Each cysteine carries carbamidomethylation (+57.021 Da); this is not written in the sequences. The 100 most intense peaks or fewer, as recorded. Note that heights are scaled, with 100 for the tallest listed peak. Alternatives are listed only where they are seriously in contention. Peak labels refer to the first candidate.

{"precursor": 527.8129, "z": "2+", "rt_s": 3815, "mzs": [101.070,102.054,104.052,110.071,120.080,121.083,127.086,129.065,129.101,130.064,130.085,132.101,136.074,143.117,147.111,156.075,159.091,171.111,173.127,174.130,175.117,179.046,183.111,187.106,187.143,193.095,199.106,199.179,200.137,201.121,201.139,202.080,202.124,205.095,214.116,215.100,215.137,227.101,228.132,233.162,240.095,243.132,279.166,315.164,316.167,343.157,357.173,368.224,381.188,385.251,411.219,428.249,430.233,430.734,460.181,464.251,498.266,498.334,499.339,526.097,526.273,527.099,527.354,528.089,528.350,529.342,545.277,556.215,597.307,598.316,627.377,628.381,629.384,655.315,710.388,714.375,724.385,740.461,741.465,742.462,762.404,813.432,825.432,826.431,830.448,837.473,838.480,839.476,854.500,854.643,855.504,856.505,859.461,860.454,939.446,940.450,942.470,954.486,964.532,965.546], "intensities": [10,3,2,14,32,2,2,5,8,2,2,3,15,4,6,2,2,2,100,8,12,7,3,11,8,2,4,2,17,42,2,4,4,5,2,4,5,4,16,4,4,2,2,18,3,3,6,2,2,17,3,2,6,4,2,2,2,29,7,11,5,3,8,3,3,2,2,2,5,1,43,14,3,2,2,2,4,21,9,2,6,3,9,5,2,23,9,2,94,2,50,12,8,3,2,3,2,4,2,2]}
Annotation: a2 173.127, y7 854.500, y7 13C 855.504, y5 627.377, b2 201.121, y4 498.334, y7-NH3 837.473, y6 740.461, b3 315.164, y3 385.251, int. NL-CO 200.137, int. NL 228.132, y5 13C 628.381, y7 13C2 856.505, y1 175.117, y7-NH3 13C 838.480, y6 13C 741.465, a2 13C 174.130, y4 13C 499.339, int. NLE 357.173, int. LE-CO 215.137, b2 13C 202.124, b4-NH3 411.219, y5 13C2 629.384, b2-H2O 183.111, Imm-E 102.054, b3 13C 316.167, b4 428.249, y3-NH3 368.224, int. VN 214.116, int. LE 243.132, y6 13C2 742.462, y7-NH3 13C2 839.476, int. NL-CO 13C 201.139
Peptide: TVNLELPLR (prob. 0.99)
Mods: none
Elemental formula: C47H83N13O14
Precursor mass error: -6.6 ppm
Intensity explained: 66%
Backbone bonds with an ion: 6 of 8
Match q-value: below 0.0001
Protein: Mucin-4 (MUC4, Q99102)
Position in protein: 5166-5174
Species: Homo sapiens
Precursor neutral mass: 1053.611 Da
Specificity: one end was not made by the enzyme
Stretches of unproven order: T1-V2, P7-L8

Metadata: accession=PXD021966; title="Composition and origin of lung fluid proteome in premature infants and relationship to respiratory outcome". Sample species: Homo sapiens. Recorded for this sample: material: tracheal aspirate; clinical group: intubated premature infant with lung injury. Peptides were produced with trypsin as the protease. The mass spectrometer used was Q Exactive, with HCD as the fragmentation method.